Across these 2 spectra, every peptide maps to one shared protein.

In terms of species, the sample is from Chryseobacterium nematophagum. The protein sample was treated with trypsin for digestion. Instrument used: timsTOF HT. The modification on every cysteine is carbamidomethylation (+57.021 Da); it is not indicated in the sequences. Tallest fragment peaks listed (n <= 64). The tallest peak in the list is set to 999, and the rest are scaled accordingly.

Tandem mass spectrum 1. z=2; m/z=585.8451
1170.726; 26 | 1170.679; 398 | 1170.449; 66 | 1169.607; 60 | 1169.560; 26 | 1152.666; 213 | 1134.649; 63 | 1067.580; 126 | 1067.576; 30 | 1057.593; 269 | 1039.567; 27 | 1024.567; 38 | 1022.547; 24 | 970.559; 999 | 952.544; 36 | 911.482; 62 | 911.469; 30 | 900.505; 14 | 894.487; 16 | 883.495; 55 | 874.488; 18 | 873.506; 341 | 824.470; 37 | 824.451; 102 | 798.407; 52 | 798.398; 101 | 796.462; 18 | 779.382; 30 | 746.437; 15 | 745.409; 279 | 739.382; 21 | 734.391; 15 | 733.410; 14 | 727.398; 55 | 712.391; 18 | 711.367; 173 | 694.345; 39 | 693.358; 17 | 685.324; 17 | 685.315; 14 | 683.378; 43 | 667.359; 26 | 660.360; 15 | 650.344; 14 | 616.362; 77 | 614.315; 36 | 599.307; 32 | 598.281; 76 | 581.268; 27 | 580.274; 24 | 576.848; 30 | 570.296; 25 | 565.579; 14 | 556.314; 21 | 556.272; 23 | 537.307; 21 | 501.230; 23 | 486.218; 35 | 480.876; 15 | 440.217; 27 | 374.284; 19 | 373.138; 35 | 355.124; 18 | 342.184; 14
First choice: LSPKENELLK
Estimated probability: 0.99
Peaks accounted for: y5 = 616.36, y6 = 745.41, y7 = 873.51, y8 = 970.56, y9 = 1057.59, b7 = 798.40, b8 = 911.48, b9 = 1024.57, y6-H2O = 727.40, y8-H2O = 952.54, y9-H2O = 1039.57, b5-H2O = 537.31, a8 = 883.50, p = 1170.68, int(ENE-H2O) = 355.12, int(ENE) = 373.14, int(ENEL) = 486.22, int(KENE) = 501.23, int(PKENE) = 598.28, int(PKENEL) = 711.37

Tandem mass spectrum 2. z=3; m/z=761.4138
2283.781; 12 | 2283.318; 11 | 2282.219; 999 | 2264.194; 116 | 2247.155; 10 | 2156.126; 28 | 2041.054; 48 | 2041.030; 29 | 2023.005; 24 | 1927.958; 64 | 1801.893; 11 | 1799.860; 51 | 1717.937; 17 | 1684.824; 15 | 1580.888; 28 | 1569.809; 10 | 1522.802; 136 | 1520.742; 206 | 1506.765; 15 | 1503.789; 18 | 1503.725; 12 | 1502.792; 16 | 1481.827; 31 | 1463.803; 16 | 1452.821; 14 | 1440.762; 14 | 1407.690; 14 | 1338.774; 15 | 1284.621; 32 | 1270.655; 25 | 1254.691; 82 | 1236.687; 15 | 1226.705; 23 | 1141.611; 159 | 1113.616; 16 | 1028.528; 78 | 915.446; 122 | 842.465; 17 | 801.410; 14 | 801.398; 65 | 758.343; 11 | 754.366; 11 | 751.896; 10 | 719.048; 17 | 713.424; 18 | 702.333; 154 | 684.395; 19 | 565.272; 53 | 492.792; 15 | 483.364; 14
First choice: KLLKDDEGLEIINVHGEGFR
Estimated probability: 0.99
Peaks accounted for: y5 = 565.27, y6 = 702.33, y7 = 801.40, y8 = 915.45, y9 = 1028.53, y11 = 1270.66, y13 = 1440.76, y14 = 1569.81, y15 = 1684.82, y16 = 1799.86, y17 = 1927.96, y18 = 2041.03, b4 = 483.36, b6 = 713.42, b7 = 842.47, b10 = 1141.61, b11 = 1254.69, b12(2+) = 684.40, b13 = 1481.83, b14 = 1580.89, b15 = 1717.94, y18-H2O = 2023.01, b11-H2O = 1236.69, b13-H2O = 1463.80, a10 = 1113.62, a11 = 1226.71, p = 2282.22

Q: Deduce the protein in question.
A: DNA-binding response regulator (D1631_02335, A0A3M7LH95).

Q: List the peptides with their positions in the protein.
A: LSPKENELLK (155-164), KLLKDDEGLEIINVHGEGFR (204-223).

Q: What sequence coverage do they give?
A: covered=30; length=228 residues; coverage=13%